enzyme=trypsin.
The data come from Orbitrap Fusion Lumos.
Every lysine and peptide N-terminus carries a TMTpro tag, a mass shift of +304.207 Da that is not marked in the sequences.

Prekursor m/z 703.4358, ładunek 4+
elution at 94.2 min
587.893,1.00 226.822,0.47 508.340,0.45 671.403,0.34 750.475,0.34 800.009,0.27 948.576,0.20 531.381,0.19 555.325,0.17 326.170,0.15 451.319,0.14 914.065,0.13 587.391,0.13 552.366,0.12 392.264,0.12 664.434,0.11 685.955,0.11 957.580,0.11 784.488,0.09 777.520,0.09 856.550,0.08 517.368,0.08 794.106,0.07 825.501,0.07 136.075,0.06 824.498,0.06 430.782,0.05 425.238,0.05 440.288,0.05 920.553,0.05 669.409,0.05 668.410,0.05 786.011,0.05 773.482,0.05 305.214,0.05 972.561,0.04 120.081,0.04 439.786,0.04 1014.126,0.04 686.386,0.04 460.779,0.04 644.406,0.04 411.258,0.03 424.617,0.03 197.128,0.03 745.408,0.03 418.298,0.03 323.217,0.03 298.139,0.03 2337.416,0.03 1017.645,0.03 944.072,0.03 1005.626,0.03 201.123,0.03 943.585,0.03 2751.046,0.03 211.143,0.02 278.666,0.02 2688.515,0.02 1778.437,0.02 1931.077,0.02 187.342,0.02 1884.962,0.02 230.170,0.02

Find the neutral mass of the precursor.
Evaluating 4 × (m/z − 1.00728) gives 2809.714 Da.

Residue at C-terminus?
Residue: lysine (K).

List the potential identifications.
#1 LLPNKPVEVIDSLLYGK [0.99]

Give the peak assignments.
136.075 [imm(Y)], 197.128 [internal PV], 201.123 [internal SL], 211.143 [internal LP], 305.214 [whole tag], 326.170 [internal PVE], 418.298 [b1], 425.238 [internal PVEV], 451.319 [y1], 508.340 [y2], 531.381 [b2], 587.893 [b5(2+)], 644.406 [internal PNK], 671.403 [y3], 685.955 [b7(2+)], 750.475 [b8(2+)], 784.488 [y4], 800.009 [b9(2+)], 856.550 [b10(2+)], 914.065 [b11(2+)], 948.576 [b12-H2O(2+)], 957.580 [b12(2+)], 1014.126 [b13(2+)]
Likely co-fragmented peptide: VIFLTADAFGVLPPVSR (3+, m/z 702.75): 517.368 [b2], 555.325 [y5], 664.434 [b3], 668.410 [y6], 777.520 [b4], 824.498 [y8]